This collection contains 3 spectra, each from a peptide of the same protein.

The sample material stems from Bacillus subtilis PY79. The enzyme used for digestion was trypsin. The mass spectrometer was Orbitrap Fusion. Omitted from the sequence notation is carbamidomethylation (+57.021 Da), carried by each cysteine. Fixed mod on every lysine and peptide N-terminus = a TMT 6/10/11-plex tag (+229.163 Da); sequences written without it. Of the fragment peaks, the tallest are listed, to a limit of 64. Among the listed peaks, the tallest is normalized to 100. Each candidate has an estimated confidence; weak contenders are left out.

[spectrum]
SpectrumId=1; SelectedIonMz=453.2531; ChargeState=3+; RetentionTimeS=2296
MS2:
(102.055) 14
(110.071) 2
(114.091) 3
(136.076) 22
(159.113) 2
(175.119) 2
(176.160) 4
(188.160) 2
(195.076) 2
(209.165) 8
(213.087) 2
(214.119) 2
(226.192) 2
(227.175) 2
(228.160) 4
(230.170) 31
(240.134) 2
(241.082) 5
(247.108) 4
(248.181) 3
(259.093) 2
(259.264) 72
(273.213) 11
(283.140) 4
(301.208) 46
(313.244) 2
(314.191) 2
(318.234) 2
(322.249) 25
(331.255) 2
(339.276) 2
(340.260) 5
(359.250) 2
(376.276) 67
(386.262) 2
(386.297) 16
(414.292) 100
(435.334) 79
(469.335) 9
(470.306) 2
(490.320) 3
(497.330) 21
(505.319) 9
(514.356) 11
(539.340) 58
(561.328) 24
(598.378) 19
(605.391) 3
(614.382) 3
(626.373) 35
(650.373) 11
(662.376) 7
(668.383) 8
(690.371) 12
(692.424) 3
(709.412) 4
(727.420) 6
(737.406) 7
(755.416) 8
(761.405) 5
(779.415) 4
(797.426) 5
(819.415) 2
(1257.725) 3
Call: ALM[+15.9949]EEYK
Chance of being right: 99%
Ions assigned: immonium E at 102.055, immonium Y at 136.076, intact tag at 230.170, int EE-H2O at 241.082, int EE at 259.093, a1 at 273.213, b1 at 301.208, y1-NH3 at 359.250, y1 at 376.276, a2 at 386.297, b2 at 414.292, b3-CH4SO at 497.330, y2 at 539.340, b3 at 561.328, b4-CH4SO at 626.373, y3-H2O at 650.373, a4 at 662.376, y3 at 668.383, b4 at 690.371, b5-CH4SO at 755.416, y4-H2O at 779.415, y4 at 797.426, b5 at 819.415

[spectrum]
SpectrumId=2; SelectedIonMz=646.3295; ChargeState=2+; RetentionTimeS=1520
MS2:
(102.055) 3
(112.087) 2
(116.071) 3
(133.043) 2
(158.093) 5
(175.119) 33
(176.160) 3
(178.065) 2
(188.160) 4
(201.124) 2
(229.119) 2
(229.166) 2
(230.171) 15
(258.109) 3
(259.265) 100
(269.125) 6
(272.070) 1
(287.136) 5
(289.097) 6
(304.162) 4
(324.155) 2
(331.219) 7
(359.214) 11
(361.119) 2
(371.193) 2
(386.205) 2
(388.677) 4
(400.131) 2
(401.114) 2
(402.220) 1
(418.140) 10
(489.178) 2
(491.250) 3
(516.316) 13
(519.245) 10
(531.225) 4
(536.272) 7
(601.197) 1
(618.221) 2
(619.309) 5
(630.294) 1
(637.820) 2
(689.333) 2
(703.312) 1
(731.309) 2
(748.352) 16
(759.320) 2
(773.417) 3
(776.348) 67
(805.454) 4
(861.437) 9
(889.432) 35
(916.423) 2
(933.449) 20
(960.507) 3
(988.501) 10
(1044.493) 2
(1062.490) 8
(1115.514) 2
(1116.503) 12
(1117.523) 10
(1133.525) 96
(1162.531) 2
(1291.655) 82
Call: ECQELVER
Chance of being right: 99%
Ions assigned: immonium E at 102.055, immonium R-NH3 at 112.087, immonium C(cam) at 133.043, y1-NH3 at 158.093, y1 at 175.119, intact tag at 230.171, y2-NH3 at 287.136, y2 at 304.162, a1 at 331.219, b1 at 359.214, int QEL at 371.193, y3-NH3 at 386.205, int CQE-H2O at 400.131, int CQE at 418.140, a2 at 491.250, y4 at 516.316, b2 at 519.245, int CQEL at 531.225, a3 at 619.309, precursor-NH3++ at 637.820, a4 at 748.352, b4-NH3 at 759.320, y6 at 773.417, b4 at 776.348, a5 at 861.437, b5 at 889.432, y7-NH3 at 916.423, y7 at 933.449, a6 at 960.507, b6 at 988.501, precursor at 1291.655

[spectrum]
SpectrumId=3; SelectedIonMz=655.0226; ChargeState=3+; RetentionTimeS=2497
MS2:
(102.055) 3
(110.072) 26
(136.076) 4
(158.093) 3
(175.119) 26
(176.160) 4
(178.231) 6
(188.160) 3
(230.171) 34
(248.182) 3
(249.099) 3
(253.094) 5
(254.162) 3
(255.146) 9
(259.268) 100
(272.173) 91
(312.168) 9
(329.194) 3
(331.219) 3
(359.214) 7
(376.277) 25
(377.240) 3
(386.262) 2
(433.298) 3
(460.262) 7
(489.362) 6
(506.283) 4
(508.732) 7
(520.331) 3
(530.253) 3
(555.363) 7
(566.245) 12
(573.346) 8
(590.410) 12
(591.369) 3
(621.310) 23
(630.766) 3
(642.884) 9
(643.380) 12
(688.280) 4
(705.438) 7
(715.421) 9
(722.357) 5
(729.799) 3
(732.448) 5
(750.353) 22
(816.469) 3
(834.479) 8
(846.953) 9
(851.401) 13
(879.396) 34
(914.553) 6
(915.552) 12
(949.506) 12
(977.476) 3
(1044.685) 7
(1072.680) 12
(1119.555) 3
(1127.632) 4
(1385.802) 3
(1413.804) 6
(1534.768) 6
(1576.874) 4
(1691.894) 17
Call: ETLAAKPDEYDPR
Chance of being right: 99%
Ions assigned: immonium E at 102.055, immonium Y at 136.076, y1-NH3 at 158.093, y1 at 175.119, intact tag at 230.171, y2-H2O at 254.162, y2-NH3 at 255.146, y2 at 272.173, a1 at 331.219, b1 at 359.214, b2 at 460.262, b3 at 573.346, b8++ at 642.884, b5 at 715.421, a6 at 1044.685, b6 at 1072.680, a9 at 1385.802, b9 at 1413.804, b10 at 1576.874, b11 at 1691.894
Probable second peptide in the scan: FEDEEHDEDTIK, 3+, precursor 655.65. Ions: y1 at 376.277, y2 at 489.362, b2 at 506.283, y3 at 590.410, b3 at 621.310, y4 at 705.438, b4 at 750.353, y5 at 834.479, b5 at 879.396, y6 at 949.506

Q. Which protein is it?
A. Probable fructose-bisphosphate aldolase (fbaA, P13243).

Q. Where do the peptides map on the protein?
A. ALMEEYK (69-75), ECQELVER (160-167), ETLAAKPDEYDPR (246-258).

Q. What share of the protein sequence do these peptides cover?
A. 10% coverage, from 28 of 285 residues.